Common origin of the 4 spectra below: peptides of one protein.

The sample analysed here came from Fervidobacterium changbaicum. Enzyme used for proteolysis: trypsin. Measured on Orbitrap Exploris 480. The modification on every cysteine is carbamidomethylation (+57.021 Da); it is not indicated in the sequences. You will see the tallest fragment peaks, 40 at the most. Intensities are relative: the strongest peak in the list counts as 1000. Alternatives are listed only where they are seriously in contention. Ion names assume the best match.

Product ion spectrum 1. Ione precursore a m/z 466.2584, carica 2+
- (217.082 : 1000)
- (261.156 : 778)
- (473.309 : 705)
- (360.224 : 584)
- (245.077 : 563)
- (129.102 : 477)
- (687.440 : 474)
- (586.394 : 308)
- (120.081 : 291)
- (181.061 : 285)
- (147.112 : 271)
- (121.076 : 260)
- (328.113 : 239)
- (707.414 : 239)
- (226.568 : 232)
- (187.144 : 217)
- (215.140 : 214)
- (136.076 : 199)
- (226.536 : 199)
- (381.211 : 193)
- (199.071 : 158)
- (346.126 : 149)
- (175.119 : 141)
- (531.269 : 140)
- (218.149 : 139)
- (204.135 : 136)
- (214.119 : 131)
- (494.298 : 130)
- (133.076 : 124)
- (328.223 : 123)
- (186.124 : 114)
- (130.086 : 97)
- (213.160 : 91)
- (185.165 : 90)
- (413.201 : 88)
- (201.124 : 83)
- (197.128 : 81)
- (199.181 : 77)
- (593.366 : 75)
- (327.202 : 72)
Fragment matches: 147.11 y1 +K; 204.14 y2 +G; 261.16 y3 +G; 360.22 y4 +V; 473.31 y5 +I; 586.39 y6 +I; 687.44 y7 +T; 245.08 b2 +DE; 346.13 b3 +T; 129.10 y1-H2O; 130.09 y1-NH3; 186.12 y2-H2O; 328.11 b3-H2O; 217.08 a2; 185.17 int. IV-CO; 187.14 int. TI-CO; 197.13 int. TI-H2O; 213.16 int. IV; 214.12 int. VGG; 215.14 int. TI; 327.20 int. IVGG; 328.22 int. TII
What it could be: {"DETIIVGGK": "near certain, 99%"}

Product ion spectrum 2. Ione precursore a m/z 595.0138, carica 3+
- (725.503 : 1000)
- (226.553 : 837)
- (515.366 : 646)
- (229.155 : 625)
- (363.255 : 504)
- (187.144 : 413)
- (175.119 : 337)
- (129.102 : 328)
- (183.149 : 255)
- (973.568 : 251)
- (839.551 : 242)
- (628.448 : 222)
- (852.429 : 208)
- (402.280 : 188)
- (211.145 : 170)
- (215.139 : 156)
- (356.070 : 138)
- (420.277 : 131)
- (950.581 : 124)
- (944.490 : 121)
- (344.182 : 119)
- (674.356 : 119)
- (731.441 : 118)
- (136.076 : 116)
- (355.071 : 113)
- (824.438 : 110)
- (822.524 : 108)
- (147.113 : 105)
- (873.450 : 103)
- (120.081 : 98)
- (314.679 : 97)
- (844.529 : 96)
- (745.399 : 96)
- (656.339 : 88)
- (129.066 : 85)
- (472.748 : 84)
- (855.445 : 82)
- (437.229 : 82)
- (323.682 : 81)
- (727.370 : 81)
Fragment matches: 175.12 y1 +R; 402.28 y3 +VK; 515.37 y4 +L; 628.45 y5 +I; 725.50 y6 +P; 363.26 y6^2+; 839.55 y7 +N; 420.28 y7^2+; 674.36 b6; 745.40 b7 +A; 873.45 b9 +AG; 437.23 b9^2+; 944.49 b10 +A; 472.75 b10^2+; 822.52 y7-NH3; 950.58 y9-NH3; 656.34 b6-H2O; 855.45 b9-H2O; 129.07 int. AG; 183.15 int. PI-CO; 211.15 int. PI
What it could be: {"EGLKM(+15.99)VAAGANPILVKR": "near certain, 99%"}

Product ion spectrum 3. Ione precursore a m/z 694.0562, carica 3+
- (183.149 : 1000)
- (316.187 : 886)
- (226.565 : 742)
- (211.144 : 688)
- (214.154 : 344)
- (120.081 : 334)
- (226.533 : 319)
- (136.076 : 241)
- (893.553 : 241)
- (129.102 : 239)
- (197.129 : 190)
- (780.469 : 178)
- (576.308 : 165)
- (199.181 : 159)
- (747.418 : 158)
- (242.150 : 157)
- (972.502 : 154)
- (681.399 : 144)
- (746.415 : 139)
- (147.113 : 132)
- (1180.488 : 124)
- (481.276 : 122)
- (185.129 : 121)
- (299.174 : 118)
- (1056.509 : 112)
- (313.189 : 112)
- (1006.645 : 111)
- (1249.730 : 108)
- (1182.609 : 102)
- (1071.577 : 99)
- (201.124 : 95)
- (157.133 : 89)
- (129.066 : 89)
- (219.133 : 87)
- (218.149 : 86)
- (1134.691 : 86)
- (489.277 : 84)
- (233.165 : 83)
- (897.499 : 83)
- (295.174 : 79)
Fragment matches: 147.11 y1 +K; 218.15 y2 +A; 681.40 y6; 780.47 y7 +V; 893.55 y8 +I; 1006.65 y9 +I; 1134.69 y11 +GA; 1249.73 y12 +D; 242.15 b2 +QI; 313.19 b3 +A; 129.10 y1-H2O; 201.12 y2-NH3; 295.17 b3-H2O; 1056.51 b11-H2O; 214.15 a2; 136.08 immonium Y
What it could be: {"QIALNAGYDGAIIVHNVLAK": "near certain, 99%"}

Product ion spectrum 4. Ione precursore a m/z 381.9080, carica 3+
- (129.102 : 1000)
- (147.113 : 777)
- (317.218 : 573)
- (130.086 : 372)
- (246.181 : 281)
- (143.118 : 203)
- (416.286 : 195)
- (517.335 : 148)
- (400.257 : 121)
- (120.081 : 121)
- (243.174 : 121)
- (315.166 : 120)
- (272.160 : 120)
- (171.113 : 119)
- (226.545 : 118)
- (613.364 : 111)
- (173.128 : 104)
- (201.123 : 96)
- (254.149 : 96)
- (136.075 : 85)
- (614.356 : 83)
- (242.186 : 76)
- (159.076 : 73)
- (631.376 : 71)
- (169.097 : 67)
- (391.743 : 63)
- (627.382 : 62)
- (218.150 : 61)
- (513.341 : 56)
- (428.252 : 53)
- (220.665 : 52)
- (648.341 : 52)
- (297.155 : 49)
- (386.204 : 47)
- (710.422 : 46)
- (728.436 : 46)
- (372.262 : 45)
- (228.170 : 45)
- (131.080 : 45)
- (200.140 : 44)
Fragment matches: 147.11 y1 +K; 246.18 y2 +V; 317.22 y3 +A; 416.29 y4 +V; 517.34 y5 +T; 631.38 y6 +N; 242.19 b2 +LK; 400.26 b4 +GT; 513.34 b5 +L; 627.38 b6 +N; 728.44 b7 +T; 129.10 y1-H2O; 130.09 y1-NH3; 228.17 y2-H2O; 613.36 y6-H2O; 614.36 y6-NH3; 710.42 b7-H2O; 372.26 a4; 131.08 int. GT-CO; 143.12 int. VA-CO; 159.08 int. GT; 171.11 int. VA; 173.13 int. TV-CO; 201.12 int. TV; 254.15 int. GTL-H2O; 272.16 int. GTL; 297.16 int. NTV-H2O; 315.17 int. NTV; 386.20 int. GTLN; 428.25 int. LNTV
What it could be: {"LKGTLNTVAVK": "near certain, 99%"}

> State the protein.
Chaperonin GroEL (groL, A0ABX5QTC8).

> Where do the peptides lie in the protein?
EGLKMVAAGANPILVKR (101-117), LKGTLNTVAVK (265-275), DETIIVGGK (326-334), QIALNAGYDGAIIVHNVLAK (452-471).

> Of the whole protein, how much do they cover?
Residues covered: 57; residues in the protein: 538; coverage: 11%.